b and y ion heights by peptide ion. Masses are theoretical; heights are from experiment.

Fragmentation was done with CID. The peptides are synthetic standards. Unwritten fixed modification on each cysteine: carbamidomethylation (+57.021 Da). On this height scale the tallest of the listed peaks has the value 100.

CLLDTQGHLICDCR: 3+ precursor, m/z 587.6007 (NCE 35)
274.122 9 b2
335.150 15 y2
387.206 8 b3
463.213 2 b8++
487.221 3 y7++
502.233 5 b4
515.732 5 y8++
519.755 2 b9++
576.298 10 b10++
579.761 3 y9++
610.207 6 y4
630.285 11 y10++
687.798 38 y11++
713.826 10 b12++
723.291 4 y5
744.340 100 y12++
800.882 5 y13++
836.375 3 y6
925.420 1 b8
1151.588 1 b10

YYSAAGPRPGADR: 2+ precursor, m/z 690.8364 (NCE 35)
290.146 1 y2
327.134 6 b2
384.709 2 y7++
413.220 5 y8++
414.166 5 b3
418.204 1 y4
448.738 7 y9++
484.257 7 y10++
485.203 2 b4
510.749 2 b10++
515.257 35 y5
527.773 14 y11++
556.240 1 b5
603.781 1 b12++
609.305 6 y12++
613.262 2 b6
825.433 2 y8
866.416 26 b8
1020.490 2 b10
1091.527 3 b11
1206.554 100 b12

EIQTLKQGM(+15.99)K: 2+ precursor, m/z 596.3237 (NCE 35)
351.170 11 y3
371.193 22 b3
472.240 11 b4
475.260 44 y8++
479.228 33 y4
523.271 33 b9++
531.802 100 y9++
585.324 56 b5
607.323 33 y5
720.407 22 y6
821.455 67 y7
841.478 11 b7
949.514 22 y8
1045.535 33 b9
1062.598 22 y9

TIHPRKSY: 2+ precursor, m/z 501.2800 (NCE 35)
215.139 2 b2
269.113 1 y2
352.198 21 b3
367.227 2 b6++
394.214 100 y6++
410.743 4 b7++
450.756 3 y7++
650.362 48 y5
733.447 2 b6
787.421 16 y6

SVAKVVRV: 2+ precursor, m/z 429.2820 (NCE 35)
187.108 23 b2
258.145 7 b3
274.187 7 y2
292.692 5 b6++
300.713 14 y5++
336.232 100 y6++
370.742 36 b7++
373.256 40 y3
386.240 13 b4
472.324 94 y4
485.308 12 b5
584.377 2 b6
600.419 33 y5
671.456 63 y6

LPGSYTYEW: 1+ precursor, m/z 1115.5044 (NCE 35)
334.140 2 y2
355.198 1 b4
497.203 8 y3
518.261 9 b5
598.251 2 y4
619.309 9 b6
761.314 3 y5
782.372 29 b7
848.346 2 y6
905.368 4 y7
911.415 100 b8
1002.420 40 y8

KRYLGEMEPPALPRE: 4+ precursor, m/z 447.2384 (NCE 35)
148.060 10 y1
201.111 5 y3++
257.653 3 y4++
304.162 1 y2
341.698 2 y6++
368.855 2 b9+++
374.211 2 b6++
390.224 11 y7++
401.214 60 y3
424.885 7 b11+++
462.580 10 b12+++
504.253 18 b8++
514.298 9 y4
520.266 1 y9++
546.964 37 b14+++
552.779 28 b9++
585.336 7 y5
601.305 1 b10++
613.298 5 y11++
636.824 100 b11++
682.388 3 y6
693.366 8 b12++